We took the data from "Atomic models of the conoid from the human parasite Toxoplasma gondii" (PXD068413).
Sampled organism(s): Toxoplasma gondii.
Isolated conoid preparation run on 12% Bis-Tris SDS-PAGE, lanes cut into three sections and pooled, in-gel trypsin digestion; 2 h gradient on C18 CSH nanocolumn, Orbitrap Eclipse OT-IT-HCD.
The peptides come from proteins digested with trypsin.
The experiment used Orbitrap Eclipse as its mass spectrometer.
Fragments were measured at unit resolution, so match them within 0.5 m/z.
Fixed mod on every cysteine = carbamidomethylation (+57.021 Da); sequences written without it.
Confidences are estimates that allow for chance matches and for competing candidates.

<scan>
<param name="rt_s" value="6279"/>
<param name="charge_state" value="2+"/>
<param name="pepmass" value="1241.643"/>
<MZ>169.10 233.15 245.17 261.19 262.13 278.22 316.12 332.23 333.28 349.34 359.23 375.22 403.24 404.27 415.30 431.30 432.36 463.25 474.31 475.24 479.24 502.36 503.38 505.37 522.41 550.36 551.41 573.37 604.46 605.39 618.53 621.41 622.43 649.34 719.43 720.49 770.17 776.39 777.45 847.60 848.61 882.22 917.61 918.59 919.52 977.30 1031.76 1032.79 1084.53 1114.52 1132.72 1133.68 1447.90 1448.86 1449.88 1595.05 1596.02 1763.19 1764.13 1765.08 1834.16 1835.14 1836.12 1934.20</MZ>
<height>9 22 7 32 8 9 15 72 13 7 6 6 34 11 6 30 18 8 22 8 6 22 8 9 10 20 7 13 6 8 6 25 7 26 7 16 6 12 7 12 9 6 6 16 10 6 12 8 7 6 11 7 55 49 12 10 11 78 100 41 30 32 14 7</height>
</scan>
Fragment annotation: 618.53 y6+ | 719.43 y7+ | 776.39 y8+ | 847.60 y9+ | 918.59 y10+ | 1031.76 y11+ | 1447.90 y15+ | 1595.05 y16+ | 1763.19 y18+ | 882.22 y18++ | 1834.16 y19+ | 917.61 y19++ | 1084.53 y22++ | 316.12 b3+ | 479.24 b4+ | 550.36 b5+ | 649.34 b6+ | 720.49 b7+ | 1764.13 b18+ | 415.30 y4-NH3+ | 522.41 a5+ | 621.41 a6+ | 1132.72 b11+ or y12+ | 551.41 b5+ iso1 | 777.45 y8+ iso1 | 919.52 y10+ iso1 | 1032.79 y11+ iso1 | 1448.86 y15+ iso1 | 1596.02 y16+ iso1 | 1765.08 b18+ iso1 | 1835.14 y19+ iso1
Peptide candidates:
1) FAPYAVAPAFPFATLAAGTGETGVR (confidence 0.99)
Modified residues: none
Molecular formula: C117H172N28O32
Theoretical neutral mass: 2481.2692 Da
Matched intensity: 59%
Bonds covered: 13 of 24
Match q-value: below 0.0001
Protein match: Protease prsW family protein (TGME49_215010, S8EZD4)
Position in protein: 842-866
Stretches of unproven order: F1-P3, P8-A9, P11-T14, G20-R25